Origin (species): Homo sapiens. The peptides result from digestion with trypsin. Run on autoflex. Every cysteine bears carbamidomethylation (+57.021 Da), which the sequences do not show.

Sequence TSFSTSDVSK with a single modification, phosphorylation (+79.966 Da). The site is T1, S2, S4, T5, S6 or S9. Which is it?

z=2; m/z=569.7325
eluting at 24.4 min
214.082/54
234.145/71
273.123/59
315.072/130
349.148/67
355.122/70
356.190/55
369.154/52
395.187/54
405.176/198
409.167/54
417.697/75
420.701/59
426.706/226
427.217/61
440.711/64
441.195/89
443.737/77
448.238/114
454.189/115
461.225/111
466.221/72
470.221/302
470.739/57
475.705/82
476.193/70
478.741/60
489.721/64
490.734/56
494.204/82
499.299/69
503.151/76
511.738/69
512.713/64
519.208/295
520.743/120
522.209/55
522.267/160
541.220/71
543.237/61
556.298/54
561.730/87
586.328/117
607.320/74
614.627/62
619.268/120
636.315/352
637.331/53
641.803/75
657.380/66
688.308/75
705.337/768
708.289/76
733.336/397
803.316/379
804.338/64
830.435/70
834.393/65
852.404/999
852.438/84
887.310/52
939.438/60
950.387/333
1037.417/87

The evidence from b4+ at 503.151 and y6+ at 636.315 fits S4 and not T5. y7+ at 803.316 and y8+ at 950.387 can be matched with the modification on S4, but not with it on S2. S4 fits b4+ at 503.151 and y6+ at 636.315; the alternative, S6, fails to. S4 carries the modification: TSFS[Phospho]TSDVSK.

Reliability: 0.95
Assigned peaks:
  234.145 y2+
  315.072 internal-FS[Phospho]
  405.176 b4-H3PO4+
  426.706 y8-H3PO4++
  448.238 y4+
  470.221 y9-H3PO4++
  503.151 b4+
  519.208 y9++
  520.743 p-H3PO4++
  636.315 y6+
  705.337 y7-H3PO4+
  708.289 b7-H3PO4+
  803.316 y7+
  852.404 y8-H3PO4+
  887.310 b8-H2O+
  939.438 y9-H3PO4+
  950.387 y8+
  1037.417 y9+